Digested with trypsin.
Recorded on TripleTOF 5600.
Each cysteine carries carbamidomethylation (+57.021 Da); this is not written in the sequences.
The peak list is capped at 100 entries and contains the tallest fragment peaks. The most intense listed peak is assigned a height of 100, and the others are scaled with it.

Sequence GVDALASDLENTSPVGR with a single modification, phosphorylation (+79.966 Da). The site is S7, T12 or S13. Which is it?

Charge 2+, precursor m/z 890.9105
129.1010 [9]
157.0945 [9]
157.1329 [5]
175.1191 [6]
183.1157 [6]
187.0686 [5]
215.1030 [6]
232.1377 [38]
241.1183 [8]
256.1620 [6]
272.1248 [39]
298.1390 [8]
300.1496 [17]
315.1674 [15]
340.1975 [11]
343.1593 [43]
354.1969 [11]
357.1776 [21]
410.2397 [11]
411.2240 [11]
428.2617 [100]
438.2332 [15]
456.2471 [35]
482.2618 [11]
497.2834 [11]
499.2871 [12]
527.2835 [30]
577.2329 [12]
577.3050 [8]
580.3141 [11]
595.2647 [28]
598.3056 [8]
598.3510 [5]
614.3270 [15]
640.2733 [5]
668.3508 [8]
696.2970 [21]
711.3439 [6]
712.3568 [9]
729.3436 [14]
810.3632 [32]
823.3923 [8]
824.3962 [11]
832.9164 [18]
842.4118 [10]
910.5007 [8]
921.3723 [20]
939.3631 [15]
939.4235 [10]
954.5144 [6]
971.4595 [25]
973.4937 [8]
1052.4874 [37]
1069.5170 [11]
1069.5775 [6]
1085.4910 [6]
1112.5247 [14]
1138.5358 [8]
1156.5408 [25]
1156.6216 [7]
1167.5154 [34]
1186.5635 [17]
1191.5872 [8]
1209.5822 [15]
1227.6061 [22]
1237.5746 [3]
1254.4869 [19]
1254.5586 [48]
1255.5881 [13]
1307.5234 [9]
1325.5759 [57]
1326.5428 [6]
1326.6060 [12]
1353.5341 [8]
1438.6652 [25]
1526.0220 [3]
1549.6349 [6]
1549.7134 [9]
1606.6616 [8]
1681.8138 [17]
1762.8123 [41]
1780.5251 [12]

Supporting ion data: y5 at 595.2647 and b12 at 1186.5635. Fit: S13, not T12. Looking at y7 at 810.3632, y9 at 1052.4874 and y10 at 1167.5154, the match is with S13, not with S7. Site = S13; peptide = GVDALASDLENTS(+79.97)PVGR.

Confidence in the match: 0.99
What each peak is: 129.1010 (a2), 157.0945 (b2), 175.1191 (y1), 215.1030 (int VD), 232.1377 (y2), 272.1248 (b3), 315.1674 (a4), 343.1593 (b4), 357.1776 (int LEN), 428.2617 (y4), 438.2332 (b5-H2O), 456.2471 (b5), 497.2834 (y5-H3PO4), 499.2871 (a6), 527.2835 (b6), 595.2647 (y5), 696.2970 (y6), 711.3439 (b8-H2O), 729.3436 (b8), 810.3632 (y7), 842.4118 (b9), 921.3723 (y8-H2O), 954.5144 (y9-H3PO4), 971.4595 (b10), 1052.4874 (y9), 1069.5170 (y10-H3PO4), 1085.4910 (b11), 1156.5408 (y11-H3PO4), 1167.5154 (y10), 1186.5635 (b12), 1227.6061 (y12-H3PO4), 1254.5586 (y11), 1255.5881 (b13-H3PO4), 1325.5759 (y12), 1353.5341 (b13), 1438.6652 (y13)